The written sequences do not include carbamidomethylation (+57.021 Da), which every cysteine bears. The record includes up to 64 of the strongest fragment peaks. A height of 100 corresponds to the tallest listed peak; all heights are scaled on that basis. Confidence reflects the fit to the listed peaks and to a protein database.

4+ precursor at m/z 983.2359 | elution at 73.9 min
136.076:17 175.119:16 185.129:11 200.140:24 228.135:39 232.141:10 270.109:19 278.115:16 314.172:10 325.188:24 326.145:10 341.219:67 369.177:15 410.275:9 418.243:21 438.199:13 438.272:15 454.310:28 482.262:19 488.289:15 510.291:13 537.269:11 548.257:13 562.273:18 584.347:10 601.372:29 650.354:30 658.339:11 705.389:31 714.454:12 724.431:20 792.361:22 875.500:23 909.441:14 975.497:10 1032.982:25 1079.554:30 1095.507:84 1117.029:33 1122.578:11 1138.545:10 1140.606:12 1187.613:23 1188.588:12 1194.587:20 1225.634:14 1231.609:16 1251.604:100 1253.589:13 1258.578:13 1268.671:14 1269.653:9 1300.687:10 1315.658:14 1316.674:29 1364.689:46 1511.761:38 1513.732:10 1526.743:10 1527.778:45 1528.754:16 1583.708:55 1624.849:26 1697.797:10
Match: LAEPVTLSDTIQLGCVPAPGDVLPNNYPCYISGWGR (0.90)
Mods: only the fixed ones
Cleavages seen: 14 of 35
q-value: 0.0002
Protein: Elastase 3 like isoform X1 (ela3l, A0A8M9QDY3)
Precursor neutral mass: 3928.914 Da
Peak annotations: 136.076 Imm-Y | 175.119 y1 | 185.129 b2 | 232.141 y2 | 270.109 int(PGD) | 314.172 b3 | 325.188 int(LPN) | 326.145 int(PNN) | 369.177 int(PGDV) | 438.199 int(PAPGD) | 482.262 int(PGDVL) | 510.291 b5 | 537.269 int(PAPGDV) | 548.257 y9++ | 562.273 y5 | 658.339 y6-NH3 | 724.431 b7 | 792.361 y13++ | 1032.982 y18++ | 1095.507 y9 | 1117.029 y20++ | 1140.606 b11 | 1258.578 y10 | 1268.671 b12 | 1583.708 y13
Probably mixed in: NLILFLGDGM(+15.99)GISTVTAAR, charge 2, m/z 983.03; its peaks: 228.135 b2 | 341.219 b3 | 418.243 y4 | 601.372 b5 | 705.389 y7 | 714.454 b6 | 875.500 y9 | 1079.554 y11 | 1194.587 y12 | 1251.604 y13 | 1364.689 y14 | 1511.761 y15

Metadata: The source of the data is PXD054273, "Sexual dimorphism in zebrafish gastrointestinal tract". Origin (species): Danio rerio. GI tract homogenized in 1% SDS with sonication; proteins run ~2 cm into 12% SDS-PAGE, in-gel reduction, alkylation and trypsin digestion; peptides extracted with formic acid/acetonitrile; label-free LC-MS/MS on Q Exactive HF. Sample details: material: gastrointestinal tract. For digestion, trypsin was used. The instrument was Q Exactive HF, and the fragmentation method was HCD.